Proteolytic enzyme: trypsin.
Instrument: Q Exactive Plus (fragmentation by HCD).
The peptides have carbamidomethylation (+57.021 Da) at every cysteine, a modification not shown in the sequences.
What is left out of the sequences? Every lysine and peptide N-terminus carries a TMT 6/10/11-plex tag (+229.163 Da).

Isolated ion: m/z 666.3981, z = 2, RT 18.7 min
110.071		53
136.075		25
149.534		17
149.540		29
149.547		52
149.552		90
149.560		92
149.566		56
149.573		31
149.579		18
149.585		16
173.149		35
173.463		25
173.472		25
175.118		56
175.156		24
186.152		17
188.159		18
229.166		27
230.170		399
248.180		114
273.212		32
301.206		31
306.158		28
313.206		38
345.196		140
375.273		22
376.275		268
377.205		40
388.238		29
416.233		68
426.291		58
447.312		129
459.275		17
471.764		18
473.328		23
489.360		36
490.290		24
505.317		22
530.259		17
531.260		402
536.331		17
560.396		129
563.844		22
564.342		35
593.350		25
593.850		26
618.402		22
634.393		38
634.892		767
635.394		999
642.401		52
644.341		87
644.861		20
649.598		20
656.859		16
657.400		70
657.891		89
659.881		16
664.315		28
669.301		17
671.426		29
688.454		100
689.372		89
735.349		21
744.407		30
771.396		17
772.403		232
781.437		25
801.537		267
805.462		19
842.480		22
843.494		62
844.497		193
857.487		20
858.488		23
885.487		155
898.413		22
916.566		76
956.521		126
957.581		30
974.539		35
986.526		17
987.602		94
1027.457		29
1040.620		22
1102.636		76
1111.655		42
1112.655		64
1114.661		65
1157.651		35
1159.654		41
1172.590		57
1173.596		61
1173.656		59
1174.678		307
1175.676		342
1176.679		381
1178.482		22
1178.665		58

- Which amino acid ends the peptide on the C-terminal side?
  The residue is lysine (K).

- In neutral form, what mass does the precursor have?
  Evaluating 2 × (m/z − 1.00728) gives 1330.782 Da.

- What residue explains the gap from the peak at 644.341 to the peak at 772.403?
  Gap 128.062: glutamine (Q), residue mass 128.059.

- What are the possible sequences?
  - DADLQLAK [near certain]

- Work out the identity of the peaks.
  y1 (376.275), y2 (447.312), y3 (560.396), y4 (688.454), y5 (801.537), y6 (916.566), y7 (987.602), b1 (345.196), b2 (416.233), b3 (531.260), b4 (644.341), b5 (772.403), b6 (885.487), b7 (956.521), y4-NH3 (671.426), a2 (388.238), a5 (744.407), a6 (857.487), precursor-H2O++ (657.400), precursor-NH3++ (657.891), intact tag (230.170)